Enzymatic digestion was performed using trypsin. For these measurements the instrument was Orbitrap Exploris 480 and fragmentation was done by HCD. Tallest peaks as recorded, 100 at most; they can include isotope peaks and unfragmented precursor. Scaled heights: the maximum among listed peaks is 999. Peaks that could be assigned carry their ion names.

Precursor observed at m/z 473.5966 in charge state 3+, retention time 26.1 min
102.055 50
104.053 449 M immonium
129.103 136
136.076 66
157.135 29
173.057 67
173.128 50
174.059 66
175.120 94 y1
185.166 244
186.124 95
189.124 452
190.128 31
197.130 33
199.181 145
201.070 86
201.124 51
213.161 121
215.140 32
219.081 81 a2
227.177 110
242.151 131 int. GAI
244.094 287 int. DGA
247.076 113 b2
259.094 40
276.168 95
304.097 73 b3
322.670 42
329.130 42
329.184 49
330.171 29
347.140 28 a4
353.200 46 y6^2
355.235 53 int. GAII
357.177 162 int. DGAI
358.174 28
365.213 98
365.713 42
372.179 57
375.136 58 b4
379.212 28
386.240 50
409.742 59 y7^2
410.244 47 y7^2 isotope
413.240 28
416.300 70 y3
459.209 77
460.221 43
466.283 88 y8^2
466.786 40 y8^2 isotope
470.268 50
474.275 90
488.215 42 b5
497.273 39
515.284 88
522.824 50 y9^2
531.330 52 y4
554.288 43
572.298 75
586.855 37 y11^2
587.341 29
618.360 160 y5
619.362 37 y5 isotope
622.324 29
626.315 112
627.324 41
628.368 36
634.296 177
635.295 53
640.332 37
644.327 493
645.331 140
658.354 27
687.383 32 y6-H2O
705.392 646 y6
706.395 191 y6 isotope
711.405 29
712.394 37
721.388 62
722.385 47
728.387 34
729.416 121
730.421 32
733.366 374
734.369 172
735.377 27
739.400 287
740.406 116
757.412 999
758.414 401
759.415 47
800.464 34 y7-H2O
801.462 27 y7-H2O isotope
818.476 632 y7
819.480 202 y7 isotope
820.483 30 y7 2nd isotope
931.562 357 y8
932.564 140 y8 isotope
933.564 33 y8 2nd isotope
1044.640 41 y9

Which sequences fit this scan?
MDGAIILSSDLKR (99%)
Another precursor seems to contribute: GKTVEELLG (2+, m/z 473.27): b2 186.124, y2 189.124, b4 386.240, b5 515.284, b6 644.327, b7 757.412